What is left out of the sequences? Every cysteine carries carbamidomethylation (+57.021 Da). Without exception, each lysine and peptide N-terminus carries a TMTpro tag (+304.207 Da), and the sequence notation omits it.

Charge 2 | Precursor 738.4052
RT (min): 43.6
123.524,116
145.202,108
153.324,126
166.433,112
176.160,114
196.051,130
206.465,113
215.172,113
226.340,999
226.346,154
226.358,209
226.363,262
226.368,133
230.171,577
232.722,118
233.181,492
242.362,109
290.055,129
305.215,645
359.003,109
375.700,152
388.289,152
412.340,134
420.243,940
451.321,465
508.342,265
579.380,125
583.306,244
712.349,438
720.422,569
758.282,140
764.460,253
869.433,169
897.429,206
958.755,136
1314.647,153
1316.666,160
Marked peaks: y1 = 451.321 | y2 = 579.380 | y4 = 764.460 | b1 = 420.243 | b2 = 583.306 | b3 = 712.349 | b5 = 897.429 | a5 = 869.433 | cleaved tag = 305.215
Best hit: DYEGQQK (0.95)
Mods: only the fixed ones; Precursor error: +3.1 ppm; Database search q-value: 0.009; Measured neutral mass: 1474.796 Da

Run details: The specimen is from Rattus norvegicus. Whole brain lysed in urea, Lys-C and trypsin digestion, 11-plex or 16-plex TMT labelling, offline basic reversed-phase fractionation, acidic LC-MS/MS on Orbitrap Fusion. Experimental condition: material: whole brain. Digestion enzyme: trypsin. Fragmentation by HCD; spectra measured on Orbitrap Fusion.